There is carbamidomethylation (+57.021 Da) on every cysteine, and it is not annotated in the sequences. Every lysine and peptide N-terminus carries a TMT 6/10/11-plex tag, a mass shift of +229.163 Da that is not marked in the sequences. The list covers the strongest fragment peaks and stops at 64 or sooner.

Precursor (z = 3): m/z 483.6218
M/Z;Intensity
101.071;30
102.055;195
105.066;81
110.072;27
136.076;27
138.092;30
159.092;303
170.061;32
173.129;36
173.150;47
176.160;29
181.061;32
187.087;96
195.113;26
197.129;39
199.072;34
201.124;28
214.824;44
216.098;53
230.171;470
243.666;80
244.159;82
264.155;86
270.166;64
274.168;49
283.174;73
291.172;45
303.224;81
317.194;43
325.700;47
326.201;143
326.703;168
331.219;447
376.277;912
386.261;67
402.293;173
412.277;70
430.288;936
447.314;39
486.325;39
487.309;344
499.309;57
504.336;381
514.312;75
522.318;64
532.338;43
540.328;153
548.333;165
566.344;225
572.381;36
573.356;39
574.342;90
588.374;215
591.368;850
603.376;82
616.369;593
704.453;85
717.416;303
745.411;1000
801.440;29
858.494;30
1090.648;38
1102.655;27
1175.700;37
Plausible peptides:
1. TVWEISQK 99%
Mods: only the fixed ones
Formula: C61[13C]8H111N13[15N]2O18
Organism: Homo sapiens
Precursor neutral mass: 1447.844 Da
Interpreted peaks: 101.071 Q immonium, 102.055 E immonium, 159.092 W immonium, 173.129 IS-CO internal, 201.124 IS internal, 216.098 SQ internal, 230.171 cleaved tag, 244.159 y(2)-NH3++, 303.224 a(1), 331.219 b(1), 376.277 y(1), 402.293 a(2), 412.277 b(2)-H2O, 430.288 b(2), 486.325 y(2)-H2O, 487.309 y(2)-NH3, 504.336 y(2), 573.356 y(3)-H2O, 574.342 y(3)-NH3, 588.374 a(3), 591.368 y(3), 616.369 b(3), 704.453 y(4), 717.416 a(4), 745.411 b(4), 858.494 b(5)

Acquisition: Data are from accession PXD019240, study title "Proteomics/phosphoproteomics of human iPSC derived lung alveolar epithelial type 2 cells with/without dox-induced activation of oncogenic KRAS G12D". Sample from Homo sapiens. Proteolysis: trypsin. Acquired on Q Exactive HF-X. The peak lists were processed by MaxQuant, which moves fragments of known charge to their 1+ m/z.